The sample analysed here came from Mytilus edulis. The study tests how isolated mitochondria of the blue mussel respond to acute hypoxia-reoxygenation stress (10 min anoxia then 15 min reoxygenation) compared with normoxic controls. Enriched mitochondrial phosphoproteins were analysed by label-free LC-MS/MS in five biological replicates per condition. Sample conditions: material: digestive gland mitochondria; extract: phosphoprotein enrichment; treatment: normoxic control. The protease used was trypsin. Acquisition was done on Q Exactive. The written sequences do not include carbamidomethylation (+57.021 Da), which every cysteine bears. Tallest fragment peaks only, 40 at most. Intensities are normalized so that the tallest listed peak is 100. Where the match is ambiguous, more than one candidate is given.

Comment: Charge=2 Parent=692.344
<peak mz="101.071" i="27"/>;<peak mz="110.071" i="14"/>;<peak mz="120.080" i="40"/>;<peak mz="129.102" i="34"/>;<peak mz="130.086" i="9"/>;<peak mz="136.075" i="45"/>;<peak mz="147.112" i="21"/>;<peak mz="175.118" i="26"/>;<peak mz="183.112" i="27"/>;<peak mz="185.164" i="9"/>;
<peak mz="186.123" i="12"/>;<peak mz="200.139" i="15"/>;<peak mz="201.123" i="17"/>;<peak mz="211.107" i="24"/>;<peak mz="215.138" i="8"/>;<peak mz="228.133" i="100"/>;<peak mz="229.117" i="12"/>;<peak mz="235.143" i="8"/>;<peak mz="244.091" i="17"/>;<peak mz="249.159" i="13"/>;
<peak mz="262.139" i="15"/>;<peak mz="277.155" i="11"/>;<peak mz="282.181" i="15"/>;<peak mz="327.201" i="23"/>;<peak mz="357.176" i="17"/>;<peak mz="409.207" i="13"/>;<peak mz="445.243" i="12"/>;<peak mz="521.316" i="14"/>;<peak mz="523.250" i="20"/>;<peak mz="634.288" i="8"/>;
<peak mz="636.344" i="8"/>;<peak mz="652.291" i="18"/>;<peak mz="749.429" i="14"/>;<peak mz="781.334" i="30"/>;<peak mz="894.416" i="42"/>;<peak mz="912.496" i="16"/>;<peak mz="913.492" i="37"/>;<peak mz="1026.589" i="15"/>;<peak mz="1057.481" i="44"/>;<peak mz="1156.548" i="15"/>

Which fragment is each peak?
{"y1+ +K": 147.112, "y2+ +D": 262.139, "y3+ +F": 409.207, "y4+ +N": 523.250, "y5+ +E": 652.291, "y6+ +E": 781.334, "y7+ +L": 894.416, "y8+ +Y": 1057.481, "y9+ +V": 1156.548, "b2+ +LN": 228.133, "b3+ +V": 327.201, "y1-H2O+": 129.102, "y1-NH3+": 130.086, "b2-NH3+": 211.107, "a2+": 200.139, "internal-EN": 244.091, "internal-YL-CO": 249.159, "internal-YL": 277.155, "immonium F": 120.080, "immonium Y": 136.075}

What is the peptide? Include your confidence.
1. LNVYLEENFDK [confident, 99%]
Probably mixed in: IDQLYLDFAKR (2+, m/z 691.38): y1+ 175.118, b2+ 229.117, b3+ 357.176, y4+ 521.316, y5+ 636.344, y6+ 749.429, y7+ 912.496